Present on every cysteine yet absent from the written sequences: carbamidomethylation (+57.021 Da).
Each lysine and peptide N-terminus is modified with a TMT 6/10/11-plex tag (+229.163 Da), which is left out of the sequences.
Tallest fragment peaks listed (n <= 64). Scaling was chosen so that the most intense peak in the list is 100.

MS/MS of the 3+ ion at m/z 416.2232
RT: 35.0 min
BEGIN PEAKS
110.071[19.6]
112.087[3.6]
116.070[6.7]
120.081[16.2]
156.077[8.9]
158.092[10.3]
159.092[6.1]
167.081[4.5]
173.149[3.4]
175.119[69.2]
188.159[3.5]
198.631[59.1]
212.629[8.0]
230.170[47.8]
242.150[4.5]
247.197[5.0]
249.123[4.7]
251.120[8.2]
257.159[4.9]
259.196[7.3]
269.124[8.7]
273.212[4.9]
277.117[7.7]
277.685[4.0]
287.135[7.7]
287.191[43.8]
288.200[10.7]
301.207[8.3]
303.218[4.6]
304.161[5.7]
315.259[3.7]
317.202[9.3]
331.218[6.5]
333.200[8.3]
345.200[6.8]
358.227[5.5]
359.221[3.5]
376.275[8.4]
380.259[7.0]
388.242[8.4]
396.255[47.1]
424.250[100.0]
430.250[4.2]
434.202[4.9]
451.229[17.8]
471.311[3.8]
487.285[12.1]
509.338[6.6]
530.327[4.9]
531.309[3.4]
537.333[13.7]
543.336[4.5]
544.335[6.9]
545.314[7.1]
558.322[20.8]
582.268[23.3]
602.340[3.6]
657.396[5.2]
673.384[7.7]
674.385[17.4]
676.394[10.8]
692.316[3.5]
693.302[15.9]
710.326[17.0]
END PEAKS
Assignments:
imm(H)	110.071
imm(R-NH3)	112.087
imm(F)	120.081
y1-NH3	158.092
y1	175.119
b2++	212.629
intact tag	230.170
internal IQ	242.150
internal FE-CO	249.123
a1	259.196
internal FE	277.117
y2-NH3	287.135
b1	287.191
y2	304.161
b4++	333.200
a2	396.255
b2	424.250
y3-NH3	434.202
y3	451.229
a3	509.338
b3	537.333
y4	582.268
y5-H2O	692.316
y5-NH3	693.302
y5	710.326
Ranking: {"GHIQMFER": "99%"}
Mods: only the fixed ones; Theoretical neutral mass: 1245.6491 Da; Neutral mass: 1245.648 Da; Residues whose order the peaks leave open: none

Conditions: Species in the dataset: Homo sapiens and Mus musculus. Experimental condition: method: TMT isobaric labelling, high pH reversed-phase fractionation, nanoLC-MS/MS DDA; fraction: fraction 11. Protein cleavage by trypsin. Fragmentation = HCD.